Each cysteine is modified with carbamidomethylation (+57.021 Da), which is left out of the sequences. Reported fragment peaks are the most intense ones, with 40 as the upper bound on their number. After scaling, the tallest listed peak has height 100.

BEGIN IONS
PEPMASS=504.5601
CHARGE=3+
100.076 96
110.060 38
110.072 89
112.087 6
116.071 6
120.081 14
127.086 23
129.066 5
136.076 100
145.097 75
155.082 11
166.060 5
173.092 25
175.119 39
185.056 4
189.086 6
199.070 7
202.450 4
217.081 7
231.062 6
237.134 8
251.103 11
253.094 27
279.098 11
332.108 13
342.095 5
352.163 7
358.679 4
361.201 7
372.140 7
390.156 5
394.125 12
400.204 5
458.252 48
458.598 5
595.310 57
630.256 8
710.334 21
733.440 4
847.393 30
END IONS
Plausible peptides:
1. ATDDYVHDHPWR	almost certain
PTMs: none
Formula: C67H90N20O21
Calculated mass: 1510.6589 Da
Share of listed intensity explained: 72%
Precursor neutral mass: 1510.658 Da
Order not fixed by the main ion series: A1-T2, D3-V6
Peak assignments:
  136.076 immonium Y
  110.072 immonium H
  145.097 a2
  595.310 y4
  458.252 y3
  175.119 y1
  847.393 y6
  253.094 internal HD
  173.092 b2
  710.334 y5
  332.108 internal TDD
  394.125 internal DDY
  279.098 internal DY
  251.103 internal DY-CO
  155.082 b2-H2O
  237.134 internal VH
  217.081 internal TD
  352.163 internal VHD
  199.070 internal TD-H2O
  361.201 y2
  112.087 immonium R-NH3
  231.062 internal DD
  189.086 internal TD-CO

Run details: Taxonomy: Cupriavidus necator H16. Experimental condition: strain: Re2058/pCB113 (derived from H16); material: promoter pull-down eluate from crude protein extract; medium: mineral salts medium with canola oil and urea; treatment: promoter DNA pull-down. Protease used: trypsin. Instrument of acquisition: Q Exactive HF. Fragments with a clear isotope pattern were recalculated as singly charged ions.